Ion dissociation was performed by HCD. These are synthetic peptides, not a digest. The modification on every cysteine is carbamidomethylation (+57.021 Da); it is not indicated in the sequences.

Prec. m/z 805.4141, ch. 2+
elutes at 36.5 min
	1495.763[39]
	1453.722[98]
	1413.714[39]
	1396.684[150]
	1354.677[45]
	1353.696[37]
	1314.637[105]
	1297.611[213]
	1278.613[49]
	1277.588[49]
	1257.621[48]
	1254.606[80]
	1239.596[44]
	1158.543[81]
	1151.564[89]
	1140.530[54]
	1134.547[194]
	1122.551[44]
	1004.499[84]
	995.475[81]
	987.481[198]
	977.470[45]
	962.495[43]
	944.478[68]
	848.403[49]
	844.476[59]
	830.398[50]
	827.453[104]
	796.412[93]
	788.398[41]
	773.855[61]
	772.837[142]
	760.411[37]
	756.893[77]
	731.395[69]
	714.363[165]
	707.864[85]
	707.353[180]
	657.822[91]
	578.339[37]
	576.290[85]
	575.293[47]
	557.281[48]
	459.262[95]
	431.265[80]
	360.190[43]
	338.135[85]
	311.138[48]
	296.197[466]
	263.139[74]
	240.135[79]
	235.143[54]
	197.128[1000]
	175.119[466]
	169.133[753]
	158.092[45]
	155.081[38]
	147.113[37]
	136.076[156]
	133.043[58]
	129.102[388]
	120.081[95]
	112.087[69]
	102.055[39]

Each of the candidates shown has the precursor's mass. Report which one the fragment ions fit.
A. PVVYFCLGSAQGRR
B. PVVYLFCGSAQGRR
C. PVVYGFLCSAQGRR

Final answer: A, PVVYFCLGSAQGRR. b and y ions that find a matching peak: 14 for A, 12 for B and 11 for C.

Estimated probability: 0.99
Explained peaks:
| m/z | ion |
|---|---|
| 175.12 | y1+ |
| 731.40 | y7+ |
| 844.48 | y8+ |
| 1004.50 | y9+ |
| 1151.56 | y10+ |
| 576.29 | y10++ |
| 1314.64 | y11+ |
| 657.82 | y11++ |
| 1413.71 | y12+ |
| 707.35 | y12++ |
| 756.89 | y13++ |
| 197.13 | b2+ |
| 296.20 | b3+ |
| 459.26 | b4+ |
| 158.09 | y1-NH3+ |
| 714.36 | y7-NH3+ |
| 827.45 | y8-NH3+ |
| 987.48 | y9-NH3+ |
| 1134.55 | y10-NH3+ |
| 1297.61 | y11-NH3+ |
| 1396.68 | y12-NH3+ |
| 1495.76 | y13-NH3+ |
| 169.13 | a2+ |
| 431.27 | a4+ |
| 796.41 | prec-H2O++ |
| 235.14 | int. VY-CO |
| 263.14 | int. VY |
| 311.14 | int. YF |
| 112.09 | Imm-R-NH3 |
| 120.08 | Imm-F |
| 133.04 | Imm-C(cam) |
| 136.08 | Imm-Y |